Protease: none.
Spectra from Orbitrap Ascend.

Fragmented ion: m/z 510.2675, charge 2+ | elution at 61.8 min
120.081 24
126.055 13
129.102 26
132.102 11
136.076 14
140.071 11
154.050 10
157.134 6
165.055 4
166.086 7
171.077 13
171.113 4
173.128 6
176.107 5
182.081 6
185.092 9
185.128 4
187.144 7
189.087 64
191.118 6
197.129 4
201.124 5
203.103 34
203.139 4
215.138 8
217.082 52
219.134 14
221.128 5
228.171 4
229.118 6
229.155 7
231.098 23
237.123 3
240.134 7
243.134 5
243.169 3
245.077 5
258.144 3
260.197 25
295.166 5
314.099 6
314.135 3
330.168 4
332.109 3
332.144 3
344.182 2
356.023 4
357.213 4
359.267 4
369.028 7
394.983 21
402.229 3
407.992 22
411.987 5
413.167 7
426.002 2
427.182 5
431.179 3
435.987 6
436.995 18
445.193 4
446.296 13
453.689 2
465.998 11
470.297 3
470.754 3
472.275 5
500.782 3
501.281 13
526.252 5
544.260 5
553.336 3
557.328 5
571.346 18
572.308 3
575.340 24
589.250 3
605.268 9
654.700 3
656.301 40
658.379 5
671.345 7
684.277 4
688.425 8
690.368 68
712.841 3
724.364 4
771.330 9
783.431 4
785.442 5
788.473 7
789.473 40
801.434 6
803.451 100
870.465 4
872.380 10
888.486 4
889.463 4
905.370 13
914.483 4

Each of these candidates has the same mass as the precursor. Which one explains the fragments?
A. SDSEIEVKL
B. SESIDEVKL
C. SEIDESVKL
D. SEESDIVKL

C, peptide SEIDESVKL. Matched b and y ion counts: 3 for A, 6 for B, 11 for C and 6 for D.

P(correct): 99%
Labelled peaks:
132.102	y1
260.197	y2
359.267	y3
446.296	y4
575.340	y5
690.368	y6
803.451	y7
402.229	y7++
217.082	b2
330.168	b3
445.193	b4
243.169	y2-NH3
215.138	y4-NH3++
557.328	y5-H2O
785.442	y7-H2O
914.483	y8-H2O
427.182	b4-H2O
189.087	a2
314.099	int. DES-H2O
332.109	int. DES
431.179	int. DESV